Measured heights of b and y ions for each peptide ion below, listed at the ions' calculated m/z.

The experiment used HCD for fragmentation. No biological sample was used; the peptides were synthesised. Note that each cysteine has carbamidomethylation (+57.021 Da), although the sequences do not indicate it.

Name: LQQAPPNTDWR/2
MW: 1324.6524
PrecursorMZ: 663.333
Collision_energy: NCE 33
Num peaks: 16
175.12 24 y1+
242.15 54 b2+
361.20 45 y2+
370.21 34 b3+
394.69 5 y6++
441.25 15 b4+
443.21 44 y7++
476.23 3 y3+
478.73 2 y8++
577.27 4 y4+
606.79 2 y10++
691.32 3 y5+
788.37 14 y6+
885.42 100 y7+
956.46 31 y8+
1084.52 26 y9+

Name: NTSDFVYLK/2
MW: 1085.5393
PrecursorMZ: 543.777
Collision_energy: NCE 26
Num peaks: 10
147.11 22 y1+
216.10 43 b2+
260.20 12 y2+
423.26 44 y3+
486.76 5 y8++
522.33 10 y4+
669.40 23 y5+
784.42 22 y6+
871.46 100 y7+
972.50 13 y8+

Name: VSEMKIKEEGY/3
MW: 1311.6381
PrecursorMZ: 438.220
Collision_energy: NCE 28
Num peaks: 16
182.08 11 y1+
187.11 4 b2+
239.10 6 y2+
316.15 1 b3+
368.15 1 y3+
433.73 2 y7++
497.19 1 y4+
499.25 14 y8++
563.78 5 y9++
566.29 2 b10++
575.29 1 b5+
607.29 100 y10++
625.28 8 y5+
738.37 10 y6+
866.46 8 y7+
997.50 6 y8+

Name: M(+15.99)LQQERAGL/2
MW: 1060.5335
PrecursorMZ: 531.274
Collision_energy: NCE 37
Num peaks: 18
132.10 10 y1+
189.12 9 y2+
260.16 3 y3+
261.13 18 b2+
389.19 17 b3+
401.21 1 y7++
401.70 3 b6++
416.26 29 y4+
437.22 1 b7++
465.73 1 b8++
517.24 1 b4+
545.30 35 y5+
646.29 1 b5+
673.36 81 y6+
801.42 100 y7+
873.42 1 b7+
914.51 22 y8+
930.45 1 b8+

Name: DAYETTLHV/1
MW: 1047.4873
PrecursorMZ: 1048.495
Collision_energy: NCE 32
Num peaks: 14
187.07 2 b2+
255.15 100 y2+
350.13 17 b3+
368.23 19 y3+
469.28 11 y4+
479.18 20 b4+
570.32 13 y5+
580.22 9 b5+
681.27 7 b6+
699.37 5 y6+
794.36 4 b7+
862.43 3 y7+
931.42 17 b8+
933.47 4 y8+

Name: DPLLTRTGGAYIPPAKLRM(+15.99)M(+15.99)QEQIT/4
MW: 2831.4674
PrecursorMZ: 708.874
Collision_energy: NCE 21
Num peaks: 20
120.07 39 y1+
213.09 10 b2+
233.15 11 y2+
326.17 28 b3+
439.26 17 b4+
491.77 11 b10++
573.30 35 b11++
629.84 32 b12++
641.33 17 y16+++
690.05 14 b19+++
765.06 15 y20+++
787.91 100 y13++
798.75 69 y21+++
836.44 62 y22+++
844.45 11 y14++
867.45 32 b23+++
874.14 32 y23+++
905.14 19 b24+++
925.98 21 y15++
1145.59 10 b11+

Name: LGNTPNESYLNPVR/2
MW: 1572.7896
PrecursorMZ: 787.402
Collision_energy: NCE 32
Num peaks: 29
171.11 8 b2+
175.12 9 y1+
274.19 1 y2+
285.16 20 b3+
371.24 31 y3+
386.20 13 b4+
483.26 1 b5+
485.28 18 y4+
546.28 1 y9++
594.80 24 y10++
597.30 1 b6+
598.37 13 y5+
645.33 7 y11++
726.34 1 b7+
730.86 1 y13++
761.43 14 y6+
813.37 1 b8+
848.46 28 y7+
976.44 1 b9+
977.51 14 y8+
1089.52 1 b10+
1091.55 17 y9+
1188.60 100 y10+
1203.56 1 b11+
1289.65 5 y11+
1300.62 1 b12+
1399.69 1 b13+
1403.69 1 y12+
1460.71 2 y13+

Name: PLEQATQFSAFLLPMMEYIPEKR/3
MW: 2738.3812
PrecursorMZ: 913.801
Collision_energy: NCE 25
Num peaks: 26
175.12 17 y1+
211.14 20 b2+
303.21 11 y2+
340.19 16 b3+
468.25 8 b4+
529.31 27 y4+
539.28 11 b5+
647.32 77 y10++
703.86 7 y11++
805.46 14 y6+
912.97 9 y15++
915.46 19 b8+
934.50 9 y7+
986.51 12 y16++
1050.54 14 y17++
1065.54 13 y8+
1073.53 26 b10+
1101.06 13 y18++
1136.58 15 y19++
1200.61 12 y20++
1220.59 26 b11+
1265.13 18 y21++
1293.63 100 y10+
1333.68 21 b12+
1406.72 11 y11+
1446.76 14 b13+

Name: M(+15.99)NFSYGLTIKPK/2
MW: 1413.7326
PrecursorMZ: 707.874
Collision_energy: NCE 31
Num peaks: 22
147.11 8 y1+
244.17 100 y2+
262.09 84 b2+
372.26 48 y3+
409.15 72 b3+
460.28 2 y8++
485.34 8 y4+
496.19 11 b4+
577.33 6 y10++
586.39 24 y5+
634.36 4 y11++
659.25 3 b5+
699.48 7 y6+
716.27 3 b6+
756.50 55 y7+
829.35 4 b7+
919.56 47 y8+
930.40 2 b8+
1006.59 96 y9+
1043.49 2 b9+
1153.66 43 y10+
1267.70 10 y11+

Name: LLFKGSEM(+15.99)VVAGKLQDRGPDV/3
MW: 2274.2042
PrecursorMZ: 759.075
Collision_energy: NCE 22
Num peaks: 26
227.18 30 b2+
374.24 17 b3+
387.19 6 y4+
450.23 7 y8++
502.34 12 b4+
511.27 14 b9++
542.79 16 y10++
543.29 39 y5+
560.81 8 b10++
578.31 16 y11++
596.33 12 b11++
658.32 11 y6+
688.88 16 b13++
745.43 30 b14++
750.90 9 y14++
775.43 9 b7+
786.37 18 y7+
866.97 49 b16++
887.44 100 y17++
899.46 17 y8+
945.02 10 b17++
951.49 25 y18++
1021.54 10 b9+
1025.03 44 y19++
1084.57 15 y10+
1155.61 8 y11+